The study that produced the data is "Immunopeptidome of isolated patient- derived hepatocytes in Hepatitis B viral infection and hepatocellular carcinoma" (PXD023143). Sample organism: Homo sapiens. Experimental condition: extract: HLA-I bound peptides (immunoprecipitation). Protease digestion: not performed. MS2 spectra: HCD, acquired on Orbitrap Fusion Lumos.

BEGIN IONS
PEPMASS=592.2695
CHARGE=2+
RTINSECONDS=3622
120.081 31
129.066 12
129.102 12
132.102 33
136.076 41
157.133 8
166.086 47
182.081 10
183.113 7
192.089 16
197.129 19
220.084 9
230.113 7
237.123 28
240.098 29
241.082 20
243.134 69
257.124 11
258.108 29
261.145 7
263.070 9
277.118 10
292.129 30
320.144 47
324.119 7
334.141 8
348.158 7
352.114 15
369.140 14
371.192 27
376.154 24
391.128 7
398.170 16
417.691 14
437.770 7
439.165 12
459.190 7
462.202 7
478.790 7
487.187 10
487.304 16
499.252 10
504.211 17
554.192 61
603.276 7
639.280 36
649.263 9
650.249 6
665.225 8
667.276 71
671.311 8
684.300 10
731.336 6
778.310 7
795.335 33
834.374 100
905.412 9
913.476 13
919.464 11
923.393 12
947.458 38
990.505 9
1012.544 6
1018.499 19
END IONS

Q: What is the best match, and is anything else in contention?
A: YQM[+15.9949]DIQQEL
Match probability: 0.99

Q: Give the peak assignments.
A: 667.276 b_5 | 243.134 y_2-H2O | 554.192 b_4 | 136.076 Y immonium | 639.280 a_5 | 132.102 y_1 | 795.335 b_6 | 292.129 b_2 | 371.192 y_3-H2O | 376.154 internal M[+15.9949]DI | 504.211 internal QM[+15.9949]DI | 439.165 b_3 | 923.393 b_7 | 499.252 y_4-H2O | 649.263 b_5-H2O | 391.128 internal QM[+15.9949]D | 261.145 y_2 | 778.310 b_6-NH3 | 603.276 b_5-CH4SO | 650.249 b_5-NH3 | 731.336 b_6-CH4SO

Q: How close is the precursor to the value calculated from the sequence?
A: +1.5 ppm, based on a calculated m/z of 592.2686.

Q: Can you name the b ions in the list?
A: b2, b3, b4, b5, b6 and b7.